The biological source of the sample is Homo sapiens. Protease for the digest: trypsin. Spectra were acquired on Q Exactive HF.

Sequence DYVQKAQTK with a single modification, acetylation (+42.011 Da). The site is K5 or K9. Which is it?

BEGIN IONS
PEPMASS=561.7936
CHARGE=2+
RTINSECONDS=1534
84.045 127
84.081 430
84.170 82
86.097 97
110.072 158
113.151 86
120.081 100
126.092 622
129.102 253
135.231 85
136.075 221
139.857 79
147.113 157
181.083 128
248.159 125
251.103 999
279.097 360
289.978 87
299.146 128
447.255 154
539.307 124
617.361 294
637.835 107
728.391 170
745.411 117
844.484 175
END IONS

It is on K5, making the peptide DYVQK[+42.0106]AQTK. The site that agrees with y1+ at 147.113, y2+ at 248.159 and y4+ at 447.255 is K5 and not K9.

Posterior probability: 99%
Explained peaks: imm(Q-NH3) = 84.045, imm(K-NH3) = 84.081, imm(K(ac)-NH3) = 126.092, y1-H2O+ = 129.102, imm(Y) = 136.075, y1+ = 147.113, y2+ = 248.159, a2+ = 251.103, b2+ = 279.097, y4+ = 447.255, y5+ = 617.361, y6-NH3+ = 728.391, y6+ = 745.411, y7+ = 844.484